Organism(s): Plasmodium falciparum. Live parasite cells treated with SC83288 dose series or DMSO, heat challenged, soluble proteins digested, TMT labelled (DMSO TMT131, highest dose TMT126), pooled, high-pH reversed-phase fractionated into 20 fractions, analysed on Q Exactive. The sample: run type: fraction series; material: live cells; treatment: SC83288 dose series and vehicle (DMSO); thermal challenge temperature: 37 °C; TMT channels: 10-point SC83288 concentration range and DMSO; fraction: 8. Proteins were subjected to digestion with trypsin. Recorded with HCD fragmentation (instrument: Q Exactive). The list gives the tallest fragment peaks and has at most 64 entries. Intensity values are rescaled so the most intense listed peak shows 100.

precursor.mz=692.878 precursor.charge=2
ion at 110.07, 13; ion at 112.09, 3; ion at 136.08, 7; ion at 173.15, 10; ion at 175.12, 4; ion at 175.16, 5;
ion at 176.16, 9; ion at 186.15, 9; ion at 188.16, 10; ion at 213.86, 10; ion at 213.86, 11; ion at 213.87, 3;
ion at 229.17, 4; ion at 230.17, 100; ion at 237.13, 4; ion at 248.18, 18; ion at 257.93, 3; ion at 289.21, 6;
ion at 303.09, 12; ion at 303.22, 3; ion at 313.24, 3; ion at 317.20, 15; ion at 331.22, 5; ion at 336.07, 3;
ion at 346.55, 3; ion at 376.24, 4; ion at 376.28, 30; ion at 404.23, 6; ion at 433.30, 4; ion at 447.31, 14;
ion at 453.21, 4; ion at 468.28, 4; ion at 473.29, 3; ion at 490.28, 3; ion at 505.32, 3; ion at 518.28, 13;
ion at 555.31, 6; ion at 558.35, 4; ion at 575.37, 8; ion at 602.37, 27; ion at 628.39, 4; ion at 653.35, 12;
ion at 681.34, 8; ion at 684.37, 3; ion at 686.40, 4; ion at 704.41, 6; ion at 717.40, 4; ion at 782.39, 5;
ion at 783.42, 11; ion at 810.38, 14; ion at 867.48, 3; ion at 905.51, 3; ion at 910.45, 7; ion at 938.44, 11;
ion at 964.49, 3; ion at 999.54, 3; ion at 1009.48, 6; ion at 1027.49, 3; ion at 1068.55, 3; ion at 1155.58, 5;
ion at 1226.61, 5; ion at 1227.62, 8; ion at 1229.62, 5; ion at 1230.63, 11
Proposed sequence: (+229.16)-SSNYEQAK(+229.16) - 99%
Modified residues: a TMT 6/10/11-plex tag on the N-terminus and a TMT 6/10/11-plex tag on K8
Formula: C54[13C]8H99N13[15N]2O20
Intensity explained: 54%
Bonds covered: 7 of 7
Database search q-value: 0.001
Source protein: Exported protein 3 (PF3D7_1024800, Q8IJF6)
Location: 820-827
Species: Plasmodium falciparum
Residues the ladder does not order: none
Ions assigned: 136.08 = immonium Y, 230.17 = intact tag, 289.21 = a1, 317.20 = b1, 376.24 = a2, 376.28 = y1, 404.23 = b2, 447.31 = y2, 490.28 = a3, 518.28 = b3, 558.35 = y3-NH3, 575.37 = y3, 653.35 = a4, 681.34 = b4, 684.37 = p-NH3++, 686.40 = y4-H2O, 704.41 = y4, 782.39 = a5, 810.38 = b5, 867.48 = y5, 910.45 = a6, 938.44 = b6, 964.49 = y6-NH3, 1009.48 = b7, 1068.55 = y7